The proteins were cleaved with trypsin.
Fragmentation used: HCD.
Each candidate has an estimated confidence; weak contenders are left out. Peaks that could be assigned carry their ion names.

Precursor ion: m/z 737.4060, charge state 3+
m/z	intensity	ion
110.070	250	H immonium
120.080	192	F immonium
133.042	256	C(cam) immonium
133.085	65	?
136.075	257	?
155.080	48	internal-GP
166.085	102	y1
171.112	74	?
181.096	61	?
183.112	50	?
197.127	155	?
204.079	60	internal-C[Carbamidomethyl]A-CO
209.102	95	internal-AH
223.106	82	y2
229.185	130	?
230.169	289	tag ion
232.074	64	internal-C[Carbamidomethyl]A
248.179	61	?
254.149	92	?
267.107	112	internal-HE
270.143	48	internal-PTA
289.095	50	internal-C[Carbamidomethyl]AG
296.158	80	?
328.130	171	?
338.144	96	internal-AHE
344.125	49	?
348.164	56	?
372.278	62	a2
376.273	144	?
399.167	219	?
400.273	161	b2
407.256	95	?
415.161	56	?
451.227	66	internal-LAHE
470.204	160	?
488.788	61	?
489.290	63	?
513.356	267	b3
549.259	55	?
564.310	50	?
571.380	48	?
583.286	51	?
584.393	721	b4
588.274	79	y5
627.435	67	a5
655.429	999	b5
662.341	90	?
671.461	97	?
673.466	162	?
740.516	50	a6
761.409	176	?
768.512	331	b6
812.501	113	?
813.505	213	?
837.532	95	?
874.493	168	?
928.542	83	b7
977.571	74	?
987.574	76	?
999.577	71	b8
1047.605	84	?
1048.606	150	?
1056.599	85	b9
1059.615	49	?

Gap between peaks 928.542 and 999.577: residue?
Gap of 71.035 observed, consistent with residue mass 71.037 for alanine (A).

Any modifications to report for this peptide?
Reportable modification: yes; a TMT 6/10/11-plex tag on the N-terminus and carbamidomethylation on C7.

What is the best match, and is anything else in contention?
[TMT6plex]-GLIAAIC[Carbamidomethyl]AGPTALLAHEVGF
Conf.: 0.99

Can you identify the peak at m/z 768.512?
The m/z 768.512 peak is b6, meaning the first 6 residues (GLIAAI), charge 1+.